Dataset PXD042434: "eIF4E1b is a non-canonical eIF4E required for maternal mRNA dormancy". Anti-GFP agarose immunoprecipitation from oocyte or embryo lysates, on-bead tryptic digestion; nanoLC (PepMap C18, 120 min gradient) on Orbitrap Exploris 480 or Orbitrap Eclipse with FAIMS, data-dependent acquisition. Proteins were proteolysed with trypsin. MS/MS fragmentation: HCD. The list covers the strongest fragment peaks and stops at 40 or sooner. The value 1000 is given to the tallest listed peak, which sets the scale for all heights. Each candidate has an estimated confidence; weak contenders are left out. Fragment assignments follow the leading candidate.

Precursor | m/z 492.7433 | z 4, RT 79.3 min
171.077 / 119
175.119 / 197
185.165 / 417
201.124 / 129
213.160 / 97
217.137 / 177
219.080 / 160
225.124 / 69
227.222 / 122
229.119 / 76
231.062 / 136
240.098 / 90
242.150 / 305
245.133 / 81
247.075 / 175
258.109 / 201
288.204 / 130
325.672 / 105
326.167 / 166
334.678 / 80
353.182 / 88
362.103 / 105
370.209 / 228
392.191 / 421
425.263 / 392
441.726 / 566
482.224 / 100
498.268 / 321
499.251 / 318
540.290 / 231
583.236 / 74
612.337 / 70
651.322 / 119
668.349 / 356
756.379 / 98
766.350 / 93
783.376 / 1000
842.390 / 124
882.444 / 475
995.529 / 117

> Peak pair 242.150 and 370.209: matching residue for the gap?
The separation is 128.059, consistent with glutamine (Q) at residue mass 128.059.

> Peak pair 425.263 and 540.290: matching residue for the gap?
Difference 115.027, in line with aspartate (D) (residue mass 115.027).

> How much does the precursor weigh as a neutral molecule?
The value is 1966.944 Da, the product of (m/z − 1.00728) and 4.

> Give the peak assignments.
175.119 = y1, 185.165 = internal LV-CO, 201.124 = internal LD-CO, 213.160 = internal LV, 217.137 = internal ML-CO, 219.080 = internal DM-CO, 225.124 = b2-NH3, 229.119 = internal LD, 231.062 = internal DD, 240.098 = internal QE-H2O, 242.150 = b2, 245.133 = internal ML, 247.075 = internal DM, 258.109 = internal QE, 288.204 = y2, 325.672 = y5-H2O++, 326.167 = y5-NH3++, 334.678 = y5++, 353.182 = b3-NH3, 362.103 = internal DDM, 370.209 = b3, 392.191 = y6++, 425.263 = y3, 441.726 = y7++, 482.224 = b4-NH3, 498.268 = y8++, 499.251 = b4, 540.290 = y4, 612.337 = b5, 651.322 = y5-NH3, 668.349 = y5, 766.350 = y6-NH3, 783.376 = y6, 842.390 = b7, 882.444 = y7, 995.529 = y8

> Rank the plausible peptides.
LQQELDDMLVDQDHLR
Estimated probability: 99%

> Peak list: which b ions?
b2, b3, b4, b5 and b7.